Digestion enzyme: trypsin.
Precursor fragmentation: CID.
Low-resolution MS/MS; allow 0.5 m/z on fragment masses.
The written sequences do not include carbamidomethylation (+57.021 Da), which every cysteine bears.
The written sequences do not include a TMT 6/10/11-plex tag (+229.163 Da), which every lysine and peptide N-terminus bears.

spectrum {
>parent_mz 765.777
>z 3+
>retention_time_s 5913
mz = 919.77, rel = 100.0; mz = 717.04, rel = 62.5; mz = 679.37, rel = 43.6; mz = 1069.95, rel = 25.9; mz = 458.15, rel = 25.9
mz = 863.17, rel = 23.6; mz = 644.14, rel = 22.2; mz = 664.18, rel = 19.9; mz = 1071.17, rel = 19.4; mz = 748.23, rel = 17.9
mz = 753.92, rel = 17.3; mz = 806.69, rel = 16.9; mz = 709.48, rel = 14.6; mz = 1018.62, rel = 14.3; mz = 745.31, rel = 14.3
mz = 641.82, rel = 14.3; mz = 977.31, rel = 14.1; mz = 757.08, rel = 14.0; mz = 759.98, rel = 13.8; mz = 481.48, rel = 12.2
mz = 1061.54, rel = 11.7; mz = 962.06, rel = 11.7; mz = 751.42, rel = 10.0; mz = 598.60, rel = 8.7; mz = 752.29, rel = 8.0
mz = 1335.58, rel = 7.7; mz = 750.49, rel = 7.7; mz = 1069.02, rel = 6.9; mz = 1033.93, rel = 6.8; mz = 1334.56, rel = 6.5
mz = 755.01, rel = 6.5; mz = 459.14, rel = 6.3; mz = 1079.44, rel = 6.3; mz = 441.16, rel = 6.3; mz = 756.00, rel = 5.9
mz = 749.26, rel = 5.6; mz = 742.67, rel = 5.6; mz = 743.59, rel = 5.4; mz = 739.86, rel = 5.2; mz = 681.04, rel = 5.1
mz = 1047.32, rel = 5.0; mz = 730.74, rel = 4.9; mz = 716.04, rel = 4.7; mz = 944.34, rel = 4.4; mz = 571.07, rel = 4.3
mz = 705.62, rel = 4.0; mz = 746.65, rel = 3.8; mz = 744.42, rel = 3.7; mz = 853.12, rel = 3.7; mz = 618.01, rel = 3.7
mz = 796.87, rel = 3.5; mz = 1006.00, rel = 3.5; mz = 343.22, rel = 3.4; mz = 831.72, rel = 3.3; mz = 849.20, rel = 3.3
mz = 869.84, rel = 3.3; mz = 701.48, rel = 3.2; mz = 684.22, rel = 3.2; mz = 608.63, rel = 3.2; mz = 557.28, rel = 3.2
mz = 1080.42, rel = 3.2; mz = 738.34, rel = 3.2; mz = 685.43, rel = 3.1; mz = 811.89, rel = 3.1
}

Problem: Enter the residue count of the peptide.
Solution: Length: 18 residues.

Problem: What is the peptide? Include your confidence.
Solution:
* LDVFTRPASPGLQLLPWR | 0.99

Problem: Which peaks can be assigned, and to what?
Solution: [(684.22, "y(5)"), (1079.44, "y(9)"), (1334.56, "y(12)"), (869.84, "y(15)++"), (977.31, "y(17)++"), (343.22, "b(1)"), (557.28, "b(3)"), (481.48, "b(6)++"), (806.69, "b(13)++"), (863.17, "b(14)++"), (1061.54, "b(17)++"), (458.15, "y(3) or b(2)"), (919.77, "y(16)++ or b(15)++"), (759.98, "prec-H2O+++"), (1080.42, "y(9) isotope")]

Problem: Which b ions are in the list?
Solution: b1, b3, b6, b13, b14 and b17.